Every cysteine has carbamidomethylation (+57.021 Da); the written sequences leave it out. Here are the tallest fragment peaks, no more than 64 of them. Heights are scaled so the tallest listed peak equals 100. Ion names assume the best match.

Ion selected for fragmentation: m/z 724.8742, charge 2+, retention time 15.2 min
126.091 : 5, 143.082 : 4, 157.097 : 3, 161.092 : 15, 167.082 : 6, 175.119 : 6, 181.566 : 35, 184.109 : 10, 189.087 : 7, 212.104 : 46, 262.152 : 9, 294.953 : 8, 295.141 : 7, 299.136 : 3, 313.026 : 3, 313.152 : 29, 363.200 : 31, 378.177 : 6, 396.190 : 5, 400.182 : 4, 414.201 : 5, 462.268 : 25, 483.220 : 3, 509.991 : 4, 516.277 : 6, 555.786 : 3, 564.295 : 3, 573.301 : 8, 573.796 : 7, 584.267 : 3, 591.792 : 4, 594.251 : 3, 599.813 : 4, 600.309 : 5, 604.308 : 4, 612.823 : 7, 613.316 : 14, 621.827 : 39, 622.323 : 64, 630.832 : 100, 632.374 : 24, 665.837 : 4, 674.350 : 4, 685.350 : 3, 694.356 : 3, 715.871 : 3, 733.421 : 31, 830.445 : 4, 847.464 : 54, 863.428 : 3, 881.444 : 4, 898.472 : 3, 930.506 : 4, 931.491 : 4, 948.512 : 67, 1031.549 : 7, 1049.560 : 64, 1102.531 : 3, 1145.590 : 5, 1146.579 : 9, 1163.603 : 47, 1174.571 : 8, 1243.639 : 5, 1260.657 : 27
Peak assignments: 126.09 (imm K(ac)-17), 161.09 (a2), 175.12 (y1), 184.11 (internal PN-28), 189.09 (b2), 212.10 (internal PN), 262.15 (y2), 295.14 (internal PNT-18), 299.14 (internal SPN), 313.15 (internal PNT), 363.20 (y3), 400.18 (b4), 414.20 (internal PNTT), 462.27 (y4), 483.22 (b5-18), 516.28 (y9-18(2+)), 573.30 (y10-18(2+)), 573.80 (y10-17(2+)), 584.27 (b6-18), 621.83 (y11-18(2+)), 622.32 (y11-17(2+)), 630.83 (y11(2+)), 632.37 (y5), 665.84 (y12-17(2+)), 674.35 (y12(2+)), 715.87 (precursor-18(2+)), 733.42 (y6), 830.45 (y7-17), 847.46 (y7), 930.51 (y8-18), 931.49 (y8-17), 948.51 (y8), 1031.55 (y9-18), 1049.56 (y9), 1145.59 (y10-18), 1146.58 (y10-17), 1163.60 (y10), 1243.64 (y11-17), 1260.66 (y11)
Peptide matches:
- TSPNTTNTK[+42.0106]VTSR | 0.99
Theoretical neutral mass: 1447.7267 Da | Precursor mass error: +4.9 ppm | Matched intensity: 84% | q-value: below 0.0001 | Order taken from the database: none

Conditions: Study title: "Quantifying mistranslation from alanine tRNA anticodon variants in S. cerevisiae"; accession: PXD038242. Species sampled: Saccharomyces cerevisiae. The enzyme used for digestion was trypsin. Spectra were acquired by HCD fragmentation; the instrument was Orbitrap Eclipse.